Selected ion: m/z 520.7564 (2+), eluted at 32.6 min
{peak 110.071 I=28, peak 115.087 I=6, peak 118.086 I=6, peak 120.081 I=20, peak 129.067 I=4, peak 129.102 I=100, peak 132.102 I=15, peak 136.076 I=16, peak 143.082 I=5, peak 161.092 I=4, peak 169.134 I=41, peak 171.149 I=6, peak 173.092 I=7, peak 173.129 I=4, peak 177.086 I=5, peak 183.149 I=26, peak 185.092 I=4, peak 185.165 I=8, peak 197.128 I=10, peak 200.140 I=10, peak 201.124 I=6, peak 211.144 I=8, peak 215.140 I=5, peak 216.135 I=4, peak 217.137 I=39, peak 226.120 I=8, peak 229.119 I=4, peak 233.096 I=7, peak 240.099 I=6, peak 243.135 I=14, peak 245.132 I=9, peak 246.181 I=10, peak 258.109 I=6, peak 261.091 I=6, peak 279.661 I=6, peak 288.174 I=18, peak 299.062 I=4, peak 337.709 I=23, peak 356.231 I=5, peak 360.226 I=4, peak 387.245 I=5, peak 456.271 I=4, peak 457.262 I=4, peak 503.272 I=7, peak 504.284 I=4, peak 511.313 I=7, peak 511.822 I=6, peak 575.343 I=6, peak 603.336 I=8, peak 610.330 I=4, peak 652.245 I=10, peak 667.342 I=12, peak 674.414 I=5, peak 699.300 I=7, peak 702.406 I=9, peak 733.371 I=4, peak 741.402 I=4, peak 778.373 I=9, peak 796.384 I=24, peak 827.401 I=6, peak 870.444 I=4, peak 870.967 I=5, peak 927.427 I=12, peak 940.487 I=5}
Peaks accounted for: [(118.086, "y1+"), (136.076, "immonium Y"), (217.137, "a2+"), (245.132, "b2+"), (246.181, "y2+"), (360.226, "y3+"), (667.342, "y6+"), (778.373, "y7-H2O+"), (796.384, "y7+"), (927.427, "y8+")]
Proposed peptide: LMEGSYNKV, very high, 99%
Elemental formula: C45H73N11O15S
Mass error: -2.5 ppm
Intensity explained: 21%
Backbone bonds with an ion: 6 of 8
Precursor neutral mass: 1039.498 Da

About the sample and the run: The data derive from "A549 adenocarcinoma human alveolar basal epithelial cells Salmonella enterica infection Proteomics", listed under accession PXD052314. Organisms in this study: Escherichia coli and Homo sapiens. Conditions of this sample: strain: A549; material: cells. A protease was not used on the sample before the peptides were measured. Note that the data were acquired on Orbitrap Exploris 480 with HCD fragmentation.